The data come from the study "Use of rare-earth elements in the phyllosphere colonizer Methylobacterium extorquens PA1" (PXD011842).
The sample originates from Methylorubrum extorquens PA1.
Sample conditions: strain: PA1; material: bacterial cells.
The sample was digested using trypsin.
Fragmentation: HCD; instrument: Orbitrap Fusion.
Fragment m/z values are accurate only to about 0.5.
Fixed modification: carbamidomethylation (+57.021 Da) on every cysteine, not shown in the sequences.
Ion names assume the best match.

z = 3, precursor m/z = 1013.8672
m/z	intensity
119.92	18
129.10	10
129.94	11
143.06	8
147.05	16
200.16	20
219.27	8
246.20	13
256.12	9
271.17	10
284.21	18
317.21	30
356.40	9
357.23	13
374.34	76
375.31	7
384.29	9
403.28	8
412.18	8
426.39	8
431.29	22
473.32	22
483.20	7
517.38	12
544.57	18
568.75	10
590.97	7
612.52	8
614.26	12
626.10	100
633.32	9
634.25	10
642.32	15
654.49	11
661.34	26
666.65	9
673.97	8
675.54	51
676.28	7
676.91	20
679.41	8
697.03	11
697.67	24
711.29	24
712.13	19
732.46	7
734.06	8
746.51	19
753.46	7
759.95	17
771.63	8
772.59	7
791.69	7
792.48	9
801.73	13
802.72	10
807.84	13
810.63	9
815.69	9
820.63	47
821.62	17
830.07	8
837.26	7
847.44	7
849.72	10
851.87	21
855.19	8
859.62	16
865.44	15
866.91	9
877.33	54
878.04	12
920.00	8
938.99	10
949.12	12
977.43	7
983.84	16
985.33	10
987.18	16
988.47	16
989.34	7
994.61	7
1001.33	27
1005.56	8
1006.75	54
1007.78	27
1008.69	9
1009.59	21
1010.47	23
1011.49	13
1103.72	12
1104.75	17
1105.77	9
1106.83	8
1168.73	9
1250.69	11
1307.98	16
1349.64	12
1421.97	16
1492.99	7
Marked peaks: 129.10 a2 or y1-18; 147.05 y1; 246.20 y2; 317.21 y3; 356.40 b4 or y4-18; 374.34 y4; 375.31 y4 13C; 473.32 y5; 544.57 y6; 626.10 b12^2+; 654.49 y13^2+; 675.54 b13^2+; 711.29 b14^2+ or y14^2+; 746.51 b15^2+; 801.73 b16-18^2+ or y16-18^2+; 810.63 y16^2+ or b16^2+; 820.63 b8; 821.62 b8 13C; 837.26 y17-18^2+; 859.62 y9; 1006.75 y10; 1007.78 y10 13C; 1103.72 b11; 1250.69 b12; 1307.98 y13; 1349.64 b13
Rank 1: GVQAIHDVPADFVAAQIDSVFSDLAVGAVK (very strong, 99%)
Molecular formula: C137H215N35O43
Error: +2.8 ppm
From protein: hydroxymethylpyrimidine kinase (thiD, A0A2N9AJC6)
Organism: Methylorubrum extorquens
Precursor neutral mass: 3038.580 Da
Order not fixed by the main ion series: G1-V8, P9-D11, Q16-I17, D18-V20, S22-L24